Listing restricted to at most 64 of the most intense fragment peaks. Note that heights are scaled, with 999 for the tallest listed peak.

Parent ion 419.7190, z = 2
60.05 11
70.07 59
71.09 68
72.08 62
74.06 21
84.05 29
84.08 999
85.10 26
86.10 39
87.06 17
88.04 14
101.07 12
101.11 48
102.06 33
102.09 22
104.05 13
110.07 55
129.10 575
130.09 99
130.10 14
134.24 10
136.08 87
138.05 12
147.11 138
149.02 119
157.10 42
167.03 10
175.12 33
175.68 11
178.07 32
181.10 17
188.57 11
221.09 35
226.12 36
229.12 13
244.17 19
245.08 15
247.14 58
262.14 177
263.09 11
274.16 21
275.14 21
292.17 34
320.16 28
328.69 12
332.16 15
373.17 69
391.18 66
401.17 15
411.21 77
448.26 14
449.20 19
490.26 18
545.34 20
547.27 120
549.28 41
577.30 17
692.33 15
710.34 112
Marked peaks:
| m/z | ion |
|---|---|
| 147.11 | y1+ |
| 262.14 | y2+ |
| 391.18 | y3+ |
| 490.26 | y4+ |
| 547.27 | y5+ |
| 710.34 | y6+ |
| 292.17 | b2+ |
| 448.26 | b4+ |
| 577.30 | b5+ |
| 692.33 | b6+ |
| 129.10 | y1-H2O+ |
| 130.09 | y1-NH3+ |
| 373.17 | y3-H2O+ |
| 274.16 | b2-H2O+ |
| 275.14 | b2-NH3+ |
| 332.16 | b3-NH3+ |
| 101.11 | a1+ |
| 411.21 | p-NH3++ |
| 320.16 | internal-YGV |
| 401.17 | internal-GVED |
| 449.20 | internal-YGVE |
| 72.08 | imm V |
| 84.05 | imm E-H2O |
| 84.08 | imm K-NH3 |
| 88.04 | imm D |
| 102.06 | imm E |
| 136.08 | imm Y |
What it could be:
  KYGVEDK: very strong, 99%
Modifications: none
Calculated monoisotopic mass: 837.4232 Da
Share of listed intensity explained: 76%
Cleavages seen: 6 of 6
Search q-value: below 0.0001
Protein match: Phosphoglycerate kinase (FUG_LOCUS133264, A0A679NZP7)
Taxon: Gibberella zeae
Precursor neutral mass: 837.423 Da
Order not fixed by the main ion series: none

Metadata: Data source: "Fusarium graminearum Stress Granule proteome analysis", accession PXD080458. The sample was prepared from Fusarium graminearum. Conditions of this sample: extract: stress granule-enriched fraction. enzyme=trypsin. What were the spectra measured on? Q Exactive.